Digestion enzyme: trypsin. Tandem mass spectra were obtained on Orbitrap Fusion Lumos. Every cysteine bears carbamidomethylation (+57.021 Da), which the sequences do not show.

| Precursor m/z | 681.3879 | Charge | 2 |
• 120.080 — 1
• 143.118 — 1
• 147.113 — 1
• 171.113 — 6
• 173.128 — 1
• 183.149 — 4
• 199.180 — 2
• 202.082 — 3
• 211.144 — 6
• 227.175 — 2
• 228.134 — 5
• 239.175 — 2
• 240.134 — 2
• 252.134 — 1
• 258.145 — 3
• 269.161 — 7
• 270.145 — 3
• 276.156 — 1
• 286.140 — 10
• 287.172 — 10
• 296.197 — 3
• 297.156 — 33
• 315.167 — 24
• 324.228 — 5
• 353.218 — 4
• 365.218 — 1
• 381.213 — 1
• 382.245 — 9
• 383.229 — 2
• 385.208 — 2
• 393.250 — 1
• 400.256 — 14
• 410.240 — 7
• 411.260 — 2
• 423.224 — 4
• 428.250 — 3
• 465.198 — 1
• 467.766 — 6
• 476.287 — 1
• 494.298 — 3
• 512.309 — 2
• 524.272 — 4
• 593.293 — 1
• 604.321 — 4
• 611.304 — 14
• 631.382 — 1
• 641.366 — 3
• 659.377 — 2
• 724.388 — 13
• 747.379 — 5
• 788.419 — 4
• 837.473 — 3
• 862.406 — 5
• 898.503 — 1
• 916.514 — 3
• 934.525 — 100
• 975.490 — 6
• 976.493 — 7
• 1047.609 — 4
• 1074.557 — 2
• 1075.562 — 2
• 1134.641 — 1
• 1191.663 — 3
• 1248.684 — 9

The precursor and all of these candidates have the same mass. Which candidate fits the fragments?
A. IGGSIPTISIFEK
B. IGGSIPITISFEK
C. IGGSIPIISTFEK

IGGSIPIISTFEK (C).

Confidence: 99%
Annotated peaks: 120.080 imm. F | 143.118 a2+ | 147.113 y1+ | 171.113 b2+ | 183.149 int. IP-CO | 199.180 int. II-CO | 202.082 int. GGS | 211.144 int. IP | 227.175 int. II | 228.134 b3+ | 258.145 y2-H2O+ | 276.156 y2+ | 287.172 a4+ | 297.156 b4-H2O+ | 315.167 b4+ | 324.228 int. IPI | 400.256 a5+ | 410.240 b5-H2O+ | 411.260 int. SIPI | 423.224 y3+ | 428.250 b5+ | 465.198 int. STFE | 467.766 y8++ | 512.309 int. PIIST | 524.272 y4+ | 593.293 y5-H2O+ | 611.304 y5+ | 659.377 int. PIISTF | 724.388 y6+ | 837.473 y7+ | 916.514 y8-H2O+ | 934.525 y8+ | 1047.609 y9+ | 1134.641 y10+ | 1191.663 y11+ | 1248.684 y12+